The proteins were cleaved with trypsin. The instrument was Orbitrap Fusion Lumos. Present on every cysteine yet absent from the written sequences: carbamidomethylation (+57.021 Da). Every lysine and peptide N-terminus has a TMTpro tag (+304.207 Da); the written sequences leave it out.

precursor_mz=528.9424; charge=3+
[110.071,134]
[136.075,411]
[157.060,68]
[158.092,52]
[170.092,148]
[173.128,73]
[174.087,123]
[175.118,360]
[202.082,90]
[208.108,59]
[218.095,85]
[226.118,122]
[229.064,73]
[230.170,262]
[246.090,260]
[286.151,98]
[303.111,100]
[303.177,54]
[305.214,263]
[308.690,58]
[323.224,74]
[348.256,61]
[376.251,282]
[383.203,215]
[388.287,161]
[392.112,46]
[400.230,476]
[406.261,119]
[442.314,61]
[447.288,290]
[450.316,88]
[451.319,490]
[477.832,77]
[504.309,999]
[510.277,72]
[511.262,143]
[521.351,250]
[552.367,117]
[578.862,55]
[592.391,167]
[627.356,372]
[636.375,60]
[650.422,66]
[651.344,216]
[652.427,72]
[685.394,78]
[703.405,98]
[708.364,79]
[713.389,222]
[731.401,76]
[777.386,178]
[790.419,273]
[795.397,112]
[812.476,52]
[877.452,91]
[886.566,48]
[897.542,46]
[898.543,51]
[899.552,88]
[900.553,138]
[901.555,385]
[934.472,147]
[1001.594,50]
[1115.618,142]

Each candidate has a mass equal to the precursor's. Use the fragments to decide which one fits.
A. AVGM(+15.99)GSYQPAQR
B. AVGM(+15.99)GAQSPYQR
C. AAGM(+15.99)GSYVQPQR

Answer: C (AAGM(+15.99)GSYVQPQR).

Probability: 0.99
Matched peaks: y(1) = 175.118, y(2) = 303.177, y(3) = 400.230, y(5) = 627.356, y(6) = 790.419, y(7) = 877.452, y(8) = 934.472, b(1) = 376.251, b(2) = 447.288, b(3) = 504.309, b(4) = 651.344, b(5) = 708.364, b(6) = 795.397, y(1)-NH3 = 158.092, y(2)-NH3 = 286.151, y(3)-NH3 = 383.203, y(4)-H2O = 510.277, y(4)-NH3 = 511.262, b(6)-CH4SO = 731.401, b(6)-H2O = 777.386, a(1) = 348.256, int. QP = 226.118, imm Y = 136.075, whole tag = 305.214